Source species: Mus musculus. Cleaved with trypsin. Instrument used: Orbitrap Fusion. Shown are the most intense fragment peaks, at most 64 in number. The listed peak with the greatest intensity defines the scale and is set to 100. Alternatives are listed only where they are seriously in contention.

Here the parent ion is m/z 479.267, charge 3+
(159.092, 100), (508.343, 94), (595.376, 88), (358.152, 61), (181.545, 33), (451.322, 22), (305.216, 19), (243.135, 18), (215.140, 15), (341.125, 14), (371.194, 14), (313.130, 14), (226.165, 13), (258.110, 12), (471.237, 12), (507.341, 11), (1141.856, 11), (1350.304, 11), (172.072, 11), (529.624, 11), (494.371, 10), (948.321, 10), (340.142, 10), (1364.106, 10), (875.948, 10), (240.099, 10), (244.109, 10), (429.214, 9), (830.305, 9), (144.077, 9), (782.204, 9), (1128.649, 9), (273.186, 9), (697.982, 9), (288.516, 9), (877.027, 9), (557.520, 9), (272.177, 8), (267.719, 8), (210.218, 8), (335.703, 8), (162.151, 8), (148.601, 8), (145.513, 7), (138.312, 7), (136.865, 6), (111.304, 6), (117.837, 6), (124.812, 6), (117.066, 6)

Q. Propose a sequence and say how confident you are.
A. NGWLEQISGK[+304.2071]
Match probability: 99%

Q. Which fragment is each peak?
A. [(159.092, "imm. W"), (508.343, "y2"), (595.376, "y3"), (358.152, "b3"), (451.322, "y1"), (305.216, "tag ion"), (243.135, "internal-LE"), (215.140, "internal-LE-CO"), (341.125, "b3-NH3"), (371.194, "internal-LEQ"), (226.165, "y1++"), (258.110, "internal-EQ"), (471.237, "b4"), (172.072, "b2"), (340.142, "b3-H2O"), (240.099, "internal-EQ-H2O"), (244.109, "internal-GW"), (429.214, "internal-WLE"), (144.077, "a2")]